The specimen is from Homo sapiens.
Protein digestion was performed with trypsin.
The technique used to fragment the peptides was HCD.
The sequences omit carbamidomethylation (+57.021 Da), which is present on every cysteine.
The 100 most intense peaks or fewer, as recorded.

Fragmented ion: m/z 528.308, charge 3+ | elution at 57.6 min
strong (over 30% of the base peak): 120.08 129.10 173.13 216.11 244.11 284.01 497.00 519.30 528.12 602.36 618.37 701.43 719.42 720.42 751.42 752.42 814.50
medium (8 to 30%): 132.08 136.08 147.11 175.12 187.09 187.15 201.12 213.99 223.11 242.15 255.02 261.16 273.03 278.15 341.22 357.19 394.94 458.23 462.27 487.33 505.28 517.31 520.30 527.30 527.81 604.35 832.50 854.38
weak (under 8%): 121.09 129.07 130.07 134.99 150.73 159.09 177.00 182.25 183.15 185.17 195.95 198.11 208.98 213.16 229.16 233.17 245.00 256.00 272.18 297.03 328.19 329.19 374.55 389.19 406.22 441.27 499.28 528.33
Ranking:
- AKVFSAFITVLQMK (99%)
Modifications: none | Explained intensity: 38% | Cleavages seen: 8 of 13 | Protein match: Nucleoporin NUP188 (NUP188, Q5SRE5)
Explained peaks: 120.08 imm(F); 121.09 imm(F) iso1; 129.10 y1-H2O; 147.11 y1; 278.15 y2; 341.22 VLQ internal; 389.19 y3-NH3; 406.22 y3; 462.27 KVFS internal; 519.30 y4; 520.30 y4 iso1; 604.35 b6; 618.37 y5; 719.42 y6; 720.42 y6 iso1; 751.42 b7; 752.42 b7 iso1; 832.50 y7